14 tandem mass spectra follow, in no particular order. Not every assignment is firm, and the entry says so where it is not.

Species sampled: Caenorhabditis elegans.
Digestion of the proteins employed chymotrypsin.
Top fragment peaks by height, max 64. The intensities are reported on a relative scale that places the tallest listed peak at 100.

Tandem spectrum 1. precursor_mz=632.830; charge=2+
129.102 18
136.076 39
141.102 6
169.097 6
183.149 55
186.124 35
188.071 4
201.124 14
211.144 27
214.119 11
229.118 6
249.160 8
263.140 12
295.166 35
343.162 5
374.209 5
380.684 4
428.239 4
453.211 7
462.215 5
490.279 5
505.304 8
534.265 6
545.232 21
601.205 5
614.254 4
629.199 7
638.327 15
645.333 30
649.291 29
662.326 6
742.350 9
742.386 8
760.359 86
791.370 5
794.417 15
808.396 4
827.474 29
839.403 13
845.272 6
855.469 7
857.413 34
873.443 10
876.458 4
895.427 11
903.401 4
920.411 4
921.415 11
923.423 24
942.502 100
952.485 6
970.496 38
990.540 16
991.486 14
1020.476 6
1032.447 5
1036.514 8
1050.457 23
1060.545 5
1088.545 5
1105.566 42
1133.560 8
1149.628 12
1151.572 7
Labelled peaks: 295.166 (y2+ +YL); 505.304 (y4+ +PI); 1149.628 (y10+); 545.232 (b5+); 760.359 (b7+ +SK); 380.684 (b7++); 857.413 (b8+ +P); 970.496 (b9+ +I); 1133.560 (b10+ +Y); 614.254 (b6-H2O+); 742.350 (b7-H2O+); 839.403 (b8-H2O+); 952.485 (b9-H2O+); 942.502 (a9+); 1105.566 (a10+); 374.209 (internal PIY); 136.076 (immonium Y)
Assignment: DGTRDSKPIYL
P(correct): 95%
Modifications: none; From protein: Neuferricin homolog (tag-131, Q9XXA7); Neutral mass: 1263.645 Da

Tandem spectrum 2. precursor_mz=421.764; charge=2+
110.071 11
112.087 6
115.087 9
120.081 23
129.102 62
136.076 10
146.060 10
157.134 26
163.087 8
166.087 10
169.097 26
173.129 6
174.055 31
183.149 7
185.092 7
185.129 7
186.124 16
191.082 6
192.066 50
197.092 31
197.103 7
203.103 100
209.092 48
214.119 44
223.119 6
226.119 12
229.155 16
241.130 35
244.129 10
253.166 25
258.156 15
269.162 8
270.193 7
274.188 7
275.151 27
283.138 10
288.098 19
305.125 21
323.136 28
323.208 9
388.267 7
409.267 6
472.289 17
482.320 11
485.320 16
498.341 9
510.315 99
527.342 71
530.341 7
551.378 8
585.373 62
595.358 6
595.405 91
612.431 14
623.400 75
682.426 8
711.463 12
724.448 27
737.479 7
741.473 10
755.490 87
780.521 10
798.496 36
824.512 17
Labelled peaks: 203.103 (y2+ +PS); 472.289 (y4+ +RL); 585.373 (y5+ +I); 741.473 (y6+ +R); 258.156 (b2+ +TR); 527.342 (b4+ +IR); 737.479 (b6+ +LP); 185.092 (y2-H2O+); 724.448 (y6-NH3+); 241.130 (b2-NH3+); 510.315 (b4-NH3+); 623.400 (b5-NH3+); 112.087 (immonium R-NH3)
Assignment: TRIRLPS
P(correct): 90%
Modifications: none; Neutral mass: 841.513 Da

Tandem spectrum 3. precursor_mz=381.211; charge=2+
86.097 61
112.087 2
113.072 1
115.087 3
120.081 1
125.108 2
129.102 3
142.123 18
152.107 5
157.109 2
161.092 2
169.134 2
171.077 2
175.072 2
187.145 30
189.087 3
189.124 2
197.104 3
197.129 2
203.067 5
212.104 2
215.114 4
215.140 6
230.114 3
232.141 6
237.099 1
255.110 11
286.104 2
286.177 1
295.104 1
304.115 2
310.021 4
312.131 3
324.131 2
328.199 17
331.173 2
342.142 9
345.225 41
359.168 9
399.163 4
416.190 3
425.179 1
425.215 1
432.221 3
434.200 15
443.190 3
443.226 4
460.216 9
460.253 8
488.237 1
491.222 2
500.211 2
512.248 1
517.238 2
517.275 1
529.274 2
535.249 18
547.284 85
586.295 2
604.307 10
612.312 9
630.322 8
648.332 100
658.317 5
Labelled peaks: 189.124 (y2+ +GL); 345.225 (y3+ +R); 460.253 (y4+ +D); 547.284 (y5+ +S); 648.332 (y6+ +T); 215.140 (b2+ +IT); 630.322 (b6+); 328.199 (y3-NH3+); 443.226 (y4-NH3+); 529.274 (y5-H2O+); 197.129 (b2-H2O+); 612.312 (b6-H2O+); 187.145 (a2+); 161.092 (internal TS-CO); 171.077 (internal TS-H2O); 175.072 (internal SD-CO); 189.087 (internal TS); 203.067 (internal SD); 286.104 (internal TSD-H2O); 304.115 (internal TSD); 359.168 (internal SDR); 416.190 (internal SDRG); 460.216 (internal TSDR); 86.097 (immonium L/I); 112.087 (immonium R-NH3)
Assignment: ITSDRGL
P(correct): 95%
Modifications: none; From protein: F-ATPase gamma subunit (CELE_Y69A2AR.18, Q95XJ0); Neutral mass: 760.407 Da

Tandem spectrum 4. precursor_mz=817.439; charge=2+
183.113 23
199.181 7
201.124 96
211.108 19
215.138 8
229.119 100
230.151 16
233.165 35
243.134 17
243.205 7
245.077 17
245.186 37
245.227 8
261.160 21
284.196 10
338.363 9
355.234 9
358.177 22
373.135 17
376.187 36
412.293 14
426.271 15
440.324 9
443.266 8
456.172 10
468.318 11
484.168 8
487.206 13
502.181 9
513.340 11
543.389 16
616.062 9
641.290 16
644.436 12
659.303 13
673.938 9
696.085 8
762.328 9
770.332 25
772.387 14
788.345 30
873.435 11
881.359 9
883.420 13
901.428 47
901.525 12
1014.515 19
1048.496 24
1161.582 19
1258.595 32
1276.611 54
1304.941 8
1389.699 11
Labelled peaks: 245.186 (y2+ +IL); 543.389 (y5+ +KGI); 644.436 (y6+ +T); 229.119 (b2+ +EV); 376.187 (b3+ +F); 1276.611 (b11+); 1389.699 (b12+ +I); 211.108 (b2-H2O+); 358.177 (b3-H2O+); 1258.595 (b11-H2O+); 201.124 (a2+); 215.138 (internal LE-CO); 230.151 (internal TK); 233.165 (internal FL-CO); 243.134 (internal LE); 245.077 (internal ED); 261.160 (internal FL); 284.196 (internal GII); 373.135 (internal DEQ); 412.293 (internal KGII); 487.206 (internal LEDE); 502.181 (internal EDEQ)
Assignment: EVFLEDEQTKGIIL
P(correct): 99%
Modifications: none; From protein: Succinate--CoA ligase [ADP/GDP-forming] subunit alpha, mitochondrial (sucl-2, O02642); Neutral mass: 1632.863 Da

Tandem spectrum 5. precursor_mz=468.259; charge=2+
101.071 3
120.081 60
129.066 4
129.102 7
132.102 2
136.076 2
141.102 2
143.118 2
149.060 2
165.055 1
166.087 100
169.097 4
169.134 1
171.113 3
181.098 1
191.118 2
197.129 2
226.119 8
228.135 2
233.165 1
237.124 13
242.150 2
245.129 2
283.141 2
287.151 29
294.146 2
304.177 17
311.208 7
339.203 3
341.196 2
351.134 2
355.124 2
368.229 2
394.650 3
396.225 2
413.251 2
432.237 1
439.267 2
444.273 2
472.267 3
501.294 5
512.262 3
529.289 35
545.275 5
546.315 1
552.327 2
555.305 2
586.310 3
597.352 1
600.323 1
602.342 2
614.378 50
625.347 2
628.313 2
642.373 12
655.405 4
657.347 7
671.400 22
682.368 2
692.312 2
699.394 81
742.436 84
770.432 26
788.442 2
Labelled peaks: 166.087 (y1+ +F); 237.124 (y2+ +A); 294.146 (y3+ +G); 788.442 (y8+); 304.177 (b2+ +FR); 472.267 (b4+ +PA); 529.289 (b5+ +G); 642.373 (b6+ +I); 699.394 (b7+ +G); 770.432 (b8+ +A); 287.151 (b2-NH3+); 512.262 (b5-NH3+); 625.347 (b6-NH3+); 682.368 (b7-NH3+); 341.196 (b7-H2O++); 444.273 (a4+); 501.294 (a5+); 614.378 (a6+); 671.400 (a7+); 742.436 (a8+); 101.071 (internal AG-CO); 129.066 (internal AG); 141.102 (internal PA-CO); 143.118 (internal GI-CO); 169.097 (internal PA); 171.113 (internal GI); 226.119 (internal PAG); 228.135 (internal GIG); 242.150 (internal AGI); 339.203 (internal PAGI); 396.225 (internal PAGIG); 120.081 (immonium F)
Assignment: FRPAGIGAF
P(correct): 99%
Modifications: none; From protein: Small ribosomal subunit protein eS19 (rps-19, O18650); Neutral mass: 934.503 Da

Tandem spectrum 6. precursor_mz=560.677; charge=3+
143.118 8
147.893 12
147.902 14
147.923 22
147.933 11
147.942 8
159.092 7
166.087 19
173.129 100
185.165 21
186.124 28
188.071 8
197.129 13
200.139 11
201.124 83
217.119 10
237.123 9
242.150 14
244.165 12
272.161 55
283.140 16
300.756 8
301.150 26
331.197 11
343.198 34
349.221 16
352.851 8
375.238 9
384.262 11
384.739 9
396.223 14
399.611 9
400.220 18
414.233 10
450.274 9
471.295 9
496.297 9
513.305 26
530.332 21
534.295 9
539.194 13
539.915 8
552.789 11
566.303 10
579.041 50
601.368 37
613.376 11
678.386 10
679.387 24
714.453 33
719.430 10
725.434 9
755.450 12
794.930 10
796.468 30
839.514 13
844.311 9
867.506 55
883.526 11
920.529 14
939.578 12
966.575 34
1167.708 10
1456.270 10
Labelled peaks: none made
Assignment: unknown
Neutral mass: 1679.009 Da

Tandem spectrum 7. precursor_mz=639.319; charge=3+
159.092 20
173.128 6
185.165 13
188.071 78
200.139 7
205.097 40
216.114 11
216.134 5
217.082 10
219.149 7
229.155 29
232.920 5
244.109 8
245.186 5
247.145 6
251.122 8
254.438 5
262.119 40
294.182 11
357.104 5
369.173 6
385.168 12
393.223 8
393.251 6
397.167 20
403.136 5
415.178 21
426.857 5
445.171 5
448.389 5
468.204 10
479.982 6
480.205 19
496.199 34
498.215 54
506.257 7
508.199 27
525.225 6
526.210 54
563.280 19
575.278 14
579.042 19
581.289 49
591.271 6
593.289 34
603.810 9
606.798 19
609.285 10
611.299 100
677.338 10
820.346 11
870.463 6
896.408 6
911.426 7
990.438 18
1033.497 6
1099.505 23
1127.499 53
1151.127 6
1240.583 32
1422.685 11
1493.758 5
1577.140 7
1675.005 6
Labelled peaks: 205.097 (y1+ +W); 262.119 (y2+ +G); 563.280 (y5+ +SLT); 217.082 (b2+ +SE); 990.438 (b9+); 1127.499 (b10+ +H); 1240.583 (b11+ +I); 677.338 (b12++ +I); 244.109 (y2-H2O+); 1422.685 (b13-H2O+); 1099.505 (a10+); 159.092 (immonium W)
Assignment: SEKSDLESNHIISLTGW
P(correct): 90%
Modifications: none; From protein: cathepsin X (cpz-2, P92005); Neutral mass: 1914.935 Da

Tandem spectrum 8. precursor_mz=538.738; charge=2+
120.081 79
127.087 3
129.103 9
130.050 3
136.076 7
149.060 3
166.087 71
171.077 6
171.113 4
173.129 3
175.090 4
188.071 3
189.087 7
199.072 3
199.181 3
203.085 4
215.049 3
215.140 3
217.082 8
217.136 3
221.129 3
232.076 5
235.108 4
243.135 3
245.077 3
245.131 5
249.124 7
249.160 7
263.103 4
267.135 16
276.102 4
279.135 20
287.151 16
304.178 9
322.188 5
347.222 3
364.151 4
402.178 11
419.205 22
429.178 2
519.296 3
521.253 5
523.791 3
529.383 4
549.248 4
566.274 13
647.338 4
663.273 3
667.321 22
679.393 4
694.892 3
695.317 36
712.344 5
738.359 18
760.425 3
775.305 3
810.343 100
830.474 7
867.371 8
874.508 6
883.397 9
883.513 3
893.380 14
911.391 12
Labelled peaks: 166.087 (y1+ +F); 267.135 (y2+ +T); 304.178 (b2+ +FR); 419.205 (b3+ +D); 566.274 (b4+ +F); 695.317 (b5+ +E); 810.343 (b6+ +D); 911.391 (b7+ +T); 249.124 (y2-H2O+); 364.151 (y3-H2O+); 287.151 (b2-NH3+); 402.178 (b3-NH3+); 549.248 (b4-NH3+); 893.380 (b7-H2O+); 667.321 (a5+); 883.397 (a7+); 189.087 (internal DT-CO); 199.072 (internal DT-H2O); 217.082 (internal DT); 235.108 (internal DF-CO); 245.077 (internal ED); 263.103 (internal DF); 120.081 (immonium F)
Assignment: FRDFEDTF
P(correct): 95%
Modifications: none; From protein: Transmembrane protein (CELE_W05F2.3, Q9TYT8); Neutral mass: 1075.461 Da

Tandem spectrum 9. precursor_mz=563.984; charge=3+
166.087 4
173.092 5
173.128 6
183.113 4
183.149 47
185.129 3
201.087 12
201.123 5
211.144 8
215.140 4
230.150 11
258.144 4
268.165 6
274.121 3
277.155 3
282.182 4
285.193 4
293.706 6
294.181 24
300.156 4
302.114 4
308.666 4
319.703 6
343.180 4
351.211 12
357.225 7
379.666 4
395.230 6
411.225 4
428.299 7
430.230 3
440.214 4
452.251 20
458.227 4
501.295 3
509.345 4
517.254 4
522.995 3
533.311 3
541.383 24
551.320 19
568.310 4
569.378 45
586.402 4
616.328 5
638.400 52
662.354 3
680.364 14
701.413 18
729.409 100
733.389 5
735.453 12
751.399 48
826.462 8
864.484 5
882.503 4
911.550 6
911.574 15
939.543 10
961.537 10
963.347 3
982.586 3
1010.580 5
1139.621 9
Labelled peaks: 166.087 (y1+ +F); 294.181 (y2+ +K); 395.230 (y3+ +T); 452.251 (y4+ +G); 551.320 (y5+ +V); 680.364 (y6+ +E); 751.399 (y7+ +A); 864.484 (y8+ +I); 961.537 (y9+ +P); 201.123 (b2+ +SL); 357.225 (b3+ +R); 569.378 (b5+ +VI); 285.193 (b5++); 729.409 (b6+ +C[Carbamidomethyl]); 826.462 (b7+ +P); 939.543 (b8+ +I); 1010.580 (b9+ +A); 1139.621 (b10+ +E); 277.155 (y2-NH3+); 533.311 (y5-H2O+); 662.354 (y6-H2O+); 733.389 (y7-H2O+); 183.113 (b2-H2O+); 173.128 (a2+); 541.383 (a5+); 701.413 (a6+); 911.550 (a8+); 982.586 (a9+); 173.092 (internal AE-CO); 183.149 (internal PI-CO); 185.129 (internal IA); 201.087 (internal AE); 211.144 (internal PI); 230.150 (internal TK); 258.144 (internal VGT); 274.121 (internal IC[Carbamidomethyl]); 282.182 (internal PIA); 300.156 (internal AEV); 411.225 (internal PIAE)
Assignment: SLRVIC[Carbamidomethyl]PIAEVGTKF
P(correct): 99%
Modifications: carbamidomethylation on C6; From protein: Vitellogenin-6 (vit-6, P18948); Neutral mass: 1688.930 Da

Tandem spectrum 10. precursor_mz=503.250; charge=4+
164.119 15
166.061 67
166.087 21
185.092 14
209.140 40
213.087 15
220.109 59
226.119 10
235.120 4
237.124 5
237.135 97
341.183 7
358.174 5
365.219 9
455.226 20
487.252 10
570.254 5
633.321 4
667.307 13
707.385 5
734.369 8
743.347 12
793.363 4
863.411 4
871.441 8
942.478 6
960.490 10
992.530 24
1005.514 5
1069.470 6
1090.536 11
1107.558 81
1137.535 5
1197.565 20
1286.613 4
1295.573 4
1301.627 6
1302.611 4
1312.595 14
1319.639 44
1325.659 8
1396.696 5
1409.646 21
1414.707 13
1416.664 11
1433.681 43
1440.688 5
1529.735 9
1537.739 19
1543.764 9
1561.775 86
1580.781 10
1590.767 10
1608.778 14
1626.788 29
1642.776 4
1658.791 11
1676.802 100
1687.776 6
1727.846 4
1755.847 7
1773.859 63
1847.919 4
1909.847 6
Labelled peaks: 166.087 (y1+ +F); 237.124 (y2+ +A); 365.219 (y3+ +K); 707.385 (y6+ +RAD); 992.530 (y8+ +RE); 1107.558 (y9+ +D); 1319.639 (y11+ +PD); 1433.681 (y12+ +N); 1561.775 (y13+ +K); 1676.802 (y14+ +D); 237.135 (b2+ +VH); 1773.859 (b15+); 1090.536 (y9-NH3+); 1301.627 (y11-H2O+); 1302.611 (y11-NH3+); 1416.664 (y12-NH3+); 1543.764 (y13-H2O+); 1658.791 (y14-H2O+); 1755.847 (b15-H2O+); 209.140 (a2+); 185.092 (internal PD-CO); 213.087 (internal PD); 235.120 (internal HP); 341.183 (internal PDK); 358.174 (internal DKN); 455.226 (internal PDKN); 667.307 (internal PDKNPD)
Assignment: VHPDKNPDDRERADKAF
P(correct): 99%
Modifications: none; From protein: J domain-containing protein (dnj-30, Q95Y44); Neutral mass: 2008.971 Da

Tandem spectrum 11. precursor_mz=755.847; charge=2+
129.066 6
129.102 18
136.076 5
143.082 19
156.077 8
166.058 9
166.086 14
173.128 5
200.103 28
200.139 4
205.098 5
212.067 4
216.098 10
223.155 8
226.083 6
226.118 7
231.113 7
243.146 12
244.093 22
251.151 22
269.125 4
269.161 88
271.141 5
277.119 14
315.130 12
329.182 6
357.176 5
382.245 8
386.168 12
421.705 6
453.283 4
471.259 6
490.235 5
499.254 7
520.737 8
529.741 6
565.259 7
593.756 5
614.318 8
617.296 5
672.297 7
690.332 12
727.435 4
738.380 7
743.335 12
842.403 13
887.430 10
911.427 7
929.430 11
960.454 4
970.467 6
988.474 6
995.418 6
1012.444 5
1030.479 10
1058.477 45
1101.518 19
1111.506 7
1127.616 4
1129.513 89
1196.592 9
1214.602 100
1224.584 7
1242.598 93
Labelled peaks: 166.086 (y1+ +F); 1012.444 (y8+); 143.082 (b2+ +AA); 200.103 (b3+ +G); 271.141 (b4+ +A); 386.168 (b5+ +D); 499.254 (b6+ +I); 887.430 (b9+ +KEM); 988.474 (b10+ +T); 277.119 (y2-H2O+); 995.418 (y8-NH3+); 738.380 (b8-H2O+); 970.467 (b10-H2O+); 243.146 (a4+); 471.259 (a6+)
Assignment: AAGADIKEMTNNEF
P(correct): 90%
Modifications: none; From protein: Probable enoyl-CoA hydratase, mitochondrial (ech-6, P34559); Neutral mass: 1509.679 Da

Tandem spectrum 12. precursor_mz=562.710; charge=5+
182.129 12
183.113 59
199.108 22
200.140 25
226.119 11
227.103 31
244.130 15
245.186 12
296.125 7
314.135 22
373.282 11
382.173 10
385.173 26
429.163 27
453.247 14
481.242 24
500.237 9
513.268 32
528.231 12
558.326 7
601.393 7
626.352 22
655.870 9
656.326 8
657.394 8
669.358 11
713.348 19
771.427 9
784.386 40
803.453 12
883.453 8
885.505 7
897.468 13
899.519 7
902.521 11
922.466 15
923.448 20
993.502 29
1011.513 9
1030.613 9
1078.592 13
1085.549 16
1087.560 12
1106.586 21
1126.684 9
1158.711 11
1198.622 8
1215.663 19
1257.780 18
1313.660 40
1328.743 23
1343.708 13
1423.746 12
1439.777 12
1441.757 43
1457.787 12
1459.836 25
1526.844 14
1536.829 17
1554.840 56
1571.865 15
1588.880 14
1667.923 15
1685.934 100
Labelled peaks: 245.186 (y2+ +LL); 373.282 (y3+ +K); 601.393 (y5+ +LD); 803.453 (y7+ +SD); 902.521 (y8+ +V); 1030.613 (y9+ +K); 1158.711 (y10+ +K); 1257.780 (y11+ +V); 1459.836 (y13+ +SD); 1588.880 (y14+ +E); 1685.934 (y15+ +P); 1011.513 (b10+); 1571.865 (y14-NH3+); 1667.923 (y15-H2O+); 382.173 (b4-H2O+); 481.242 (b5-H2O+); 922.466 (b9-H2O+); 923.448 (b9-NH3+); 993.502 (b10-H2O+); 1106.586 (b11-H2O+); 200.140 (a2+); 296.125 (internal PTD-H2O); 314.135 (internal PTD); 385.173 (internal PTDA); 429.163 (internal PESD); 528.231 (internal PESDV); 656.326 (internal PESDVK)
Assignment: QVDGVKPTDALPESDVKKVSDLDKLL
P(correct): 90%
Modifications: none; From protein: Coiled-coil domain-containing protein 51 (CELE_ZC477.3, H2KZ70); Neutral mass: 2808.514 Da

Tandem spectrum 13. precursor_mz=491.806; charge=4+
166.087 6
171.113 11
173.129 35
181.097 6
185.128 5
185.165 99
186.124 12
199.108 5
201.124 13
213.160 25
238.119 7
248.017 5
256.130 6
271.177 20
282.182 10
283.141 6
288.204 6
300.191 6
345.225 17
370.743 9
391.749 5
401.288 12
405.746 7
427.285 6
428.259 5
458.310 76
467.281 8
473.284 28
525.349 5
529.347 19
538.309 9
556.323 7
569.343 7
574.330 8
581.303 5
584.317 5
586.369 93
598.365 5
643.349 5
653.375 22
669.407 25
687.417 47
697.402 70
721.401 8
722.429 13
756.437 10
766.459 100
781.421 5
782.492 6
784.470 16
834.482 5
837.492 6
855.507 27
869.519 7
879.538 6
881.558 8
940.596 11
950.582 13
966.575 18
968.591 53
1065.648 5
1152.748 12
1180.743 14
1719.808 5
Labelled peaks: 288.204 (y2+ +RL); 401.288 (y3+ +I); 458.310 (y4+ +G); 529.347 (y5+ +A); 586.369 (y6+ +G); 687.417 (y7+ +T); 784.470 (y8+ +P); 213.160 (b2+ +VI); 569.343 (b6+); 881.558 (b9+ +KAL); 1180.743 (b12+ +VSL); 271.177 (y2-NH3+); 669.407 (y7-H2O+); 766.459 (y8-H2O+); 879.538 (y9-H2O+); 966.575 (y10-H2O+); 1065.648 (y11-H2O+); 185.165 (a2+); 1152.748 (a12+); 171.113 (internal IG); 173.129 (internal SL-CO); 181.097 (internal PT-H2O); 185.128 (internal AL); 186.124 (internal GK); 199.108 (internal PT); 201.124 (internal SL); 238.119 (internal PTG-H2O); 256.130 (internal PTG); 282.182 (internal LVS-H2O); 300.191 (internal LVS); 428.259 (internal KGNK)
Assignment: VIGKGNKALVSLPTGAGIRL
P(correct): 99%
Modifications: none; From protein: Small ribosomal subunit protein eS4 (rps-4, Q9N3X2); Neutral mass: 1963.195 Da

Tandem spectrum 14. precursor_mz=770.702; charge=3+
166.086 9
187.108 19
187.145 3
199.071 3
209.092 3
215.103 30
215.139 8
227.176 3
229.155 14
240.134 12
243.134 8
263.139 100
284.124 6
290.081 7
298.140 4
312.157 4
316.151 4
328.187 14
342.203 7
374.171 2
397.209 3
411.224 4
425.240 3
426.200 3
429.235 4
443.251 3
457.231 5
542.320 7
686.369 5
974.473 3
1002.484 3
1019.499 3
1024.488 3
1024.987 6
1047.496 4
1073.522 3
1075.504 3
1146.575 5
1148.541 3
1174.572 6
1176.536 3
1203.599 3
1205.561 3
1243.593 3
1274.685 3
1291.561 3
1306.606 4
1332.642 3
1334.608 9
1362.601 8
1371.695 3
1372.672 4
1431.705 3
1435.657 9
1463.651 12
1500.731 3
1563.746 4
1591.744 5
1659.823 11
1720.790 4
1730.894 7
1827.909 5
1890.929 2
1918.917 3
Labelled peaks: 166.086 (y1+ +F); 263.139 (y2+ +P); 215.103 (b2+ +DV); 328.187 (b3+ +L); 457.231 (b4+ +E); 686.369 (b6+ +KT); 1659.823 (b16+); 1918.917 (b18+ +VC[Carbamidomethyl]); 1024.488 (b19++ +E); 374.171 (y3-H2O+); 187.108 (a2+); 429.235 (a4+); 1890.929 (a18+); 215.139 (internal LE-CO); 243.134 (internal LE); 290.081 (internal C[Carbamidomethyl]E); 342.203 (internal VLE); 1024.987 (b19++ M+1)
Assignment: DVLEKTADEIRSSTGGVC[Carbamidomethyl]EPF
P(correct): 90%
Modifications: carbamidomethylation on C18; From protein: Uncharacterized oxidoreductase F53C11.3 (decr-1.1, Q93761); Neutral mass: 2309.084 Da